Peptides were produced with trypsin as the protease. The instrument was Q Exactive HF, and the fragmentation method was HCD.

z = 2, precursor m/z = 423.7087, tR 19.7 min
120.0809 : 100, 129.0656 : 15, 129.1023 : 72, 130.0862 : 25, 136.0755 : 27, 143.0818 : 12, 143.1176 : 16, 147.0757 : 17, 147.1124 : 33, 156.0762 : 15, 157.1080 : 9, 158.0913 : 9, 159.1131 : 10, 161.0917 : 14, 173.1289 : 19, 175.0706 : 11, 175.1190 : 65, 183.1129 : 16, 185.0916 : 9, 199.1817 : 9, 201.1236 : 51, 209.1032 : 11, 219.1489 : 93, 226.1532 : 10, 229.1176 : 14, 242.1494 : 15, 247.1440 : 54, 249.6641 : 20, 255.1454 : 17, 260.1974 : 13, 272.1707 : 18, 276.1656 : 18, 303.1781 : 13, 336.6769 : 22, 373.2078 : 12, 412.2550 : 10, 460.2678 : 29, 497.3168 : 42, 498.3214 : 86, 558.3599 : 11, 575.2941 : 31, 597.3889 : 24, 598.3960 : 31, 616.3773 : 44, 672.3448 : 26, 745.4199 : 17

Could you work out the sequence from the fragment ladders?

Converting the precursor at m/z 423.7087 (2+) to neutral mass gives 845.403 Da.

y ladder, starting at 19.018 for water plus a proton, read from the C-terminus:
y1 175.1190: +156.1012 = R
y3 460.2678: +285.1488 = maybe E + R, or V + W; order not shown
y4 575.2941: +115.0263 = D
y5 672.3448: +97.0507 = P
Subtract the last y ion from the whole peptide (MH+): 174.07 = maybe A + C, or S + S; order not shown

Partial sequence: [gap 174.07]PD[gap 285.1488]R.

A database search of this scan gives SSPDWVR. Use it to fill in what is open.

SS weighs 174.064, for the gap of 174.07.
WV weighs 285.148, for the gap of 285.1488.
The peptide's calculated mass is 845.403 Da.

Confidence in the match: 95%
Annotation: 175.12 (y1) | 460.27 (y3) | 575.29 (y4) | 672.34 (y5) | 336.68 (y5++) | 175.07 (b2) | 157.11 (y1-H2O) | 158.09 (y1-NH3) | 147.08 (a2)